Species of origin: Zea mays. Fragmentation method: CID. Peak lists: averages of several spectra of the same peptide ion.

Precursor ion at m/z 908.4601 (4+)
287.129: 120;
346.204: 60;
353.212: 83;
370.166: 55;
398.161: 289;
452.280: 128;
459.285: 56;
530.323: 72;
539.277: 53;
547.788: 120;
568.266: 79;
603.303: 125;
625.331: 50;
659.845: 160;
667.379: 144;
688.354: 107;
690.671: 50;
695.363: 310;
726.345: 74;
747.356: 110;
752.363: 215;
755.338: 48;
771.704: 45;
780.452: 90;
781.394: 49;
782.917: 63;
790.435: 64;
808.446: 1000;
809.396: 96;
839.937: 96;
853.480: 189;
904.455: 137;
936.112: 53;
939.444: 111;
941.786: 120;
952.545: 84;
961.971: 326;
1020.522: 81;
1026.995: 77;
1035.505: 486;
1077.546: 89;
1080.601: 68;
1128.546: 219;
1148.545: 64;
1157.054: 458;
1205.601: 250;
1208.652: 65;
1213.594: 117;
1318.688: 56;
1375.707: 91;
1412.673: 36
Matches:
  APIAVGDALPDGQLGWFDENDQLQQVSVHALAAGK (95%)
Modified residues: none; Formula: C161H248N44O52; Calculated mass: 3629.8114 Da; Intensity explained: 81%; Order not fixed by the main ion series: A1-A4, G6-A8, P10-D11, D21-L23, S27-V28, A32-K35
Peak identities:
  346.204 y4
  459.285 y5
  530.323 y6
  667.379 y7
  853.480 y9
  952.545 y10
  1080.601 y11
  1208.652 y12
  782.917 y15^2
  839.937 y16^2
  904.455 y17^2
  603.303 y17^3
  961.971 y18^2
  1035.505 y19^2
  690.671 y19^3
  1128.546 y20^2
  1157.054 y21^2
  771.704 y21^3
  1213.594 y22^2
  809.396 y22^3
  941.786 y26^3
  353.212 b4
  452.280 b5
  695.363 b8
  808.446 b9
  1020.522 b11
  1077.546 b12
  1205.601 b13
  1318.688 b14
  1375.707 b15
  1026.995 y19-NH3^2
  1148.545 y21-NH3^2
  790.435 b9-H2O
  780.452 a9
  398.161 internal-PDGQ
  568.266 internal-PDGQLG